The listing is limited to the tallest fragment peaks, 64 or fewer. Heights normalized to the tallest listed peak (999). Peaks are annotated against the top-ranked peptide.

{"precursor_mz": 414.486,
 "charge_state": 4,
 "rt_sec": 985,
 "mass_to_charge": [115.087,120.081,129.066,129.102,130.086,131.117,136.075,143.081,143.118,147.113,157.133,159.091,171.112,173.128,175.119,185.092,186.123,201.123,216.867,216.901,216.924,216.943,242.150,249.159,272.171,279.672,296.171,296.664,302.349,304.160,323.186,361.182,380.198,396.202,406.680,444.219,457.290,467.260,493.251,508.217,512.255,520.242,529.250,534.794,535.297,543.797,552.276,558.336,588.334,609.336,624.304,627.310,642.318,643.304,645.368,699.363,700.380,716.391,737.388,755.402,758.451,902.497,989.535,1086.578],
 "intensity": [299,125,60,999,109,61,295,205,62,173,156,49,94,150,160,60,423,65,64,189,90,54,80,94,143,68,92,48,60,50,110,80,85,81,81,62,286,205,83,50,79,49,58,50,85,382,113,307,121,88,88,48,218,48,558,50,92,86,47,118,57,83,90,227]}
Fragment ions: 645.368 y(6) | 543.797 y(11) 2+ | 558.336 y(5) | 115.087 a(2) | 457.290 y(4) | 1086.578 y(11) | 467.260 y(15) 3+ | 143.081 b(2) | 175.119 y(1) | 272.171 y(2) | 323.186 y(6) 2+ | 700.380 y(15) 2+ | 989.535 y(10) | 902.497 y(9) | 242.150 internal AIG | 279.672 y(5) 2+ | 758.451 y(7) | 534.794 y(11)-H2O 2+
Putative IDs:
1) AAIGAGKPSGSISTGKPR (confidence 99%)
Intensity explained: 38%
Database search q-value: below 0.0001
Protein match: Caltractin (QR46_4256, A0A132NP23)
Residues: 4-21
Order not fixed by the main ion series: G4-K7, G10-S11, G15-K16

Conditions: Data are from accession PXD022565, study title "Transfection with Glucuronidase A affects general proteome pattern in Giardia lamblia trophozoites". Organism(s): Giardia duodenalis assemblage B. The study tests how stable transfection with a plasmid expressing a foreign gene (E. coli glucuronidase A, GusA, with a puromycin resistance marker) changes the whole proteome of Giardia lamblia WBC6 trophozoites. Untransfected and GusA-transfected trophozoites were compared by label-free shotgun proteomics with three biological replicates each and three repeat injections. The protease here was trypsin. Recorded with HCD fragmentation (instrument: Q Exactive HF).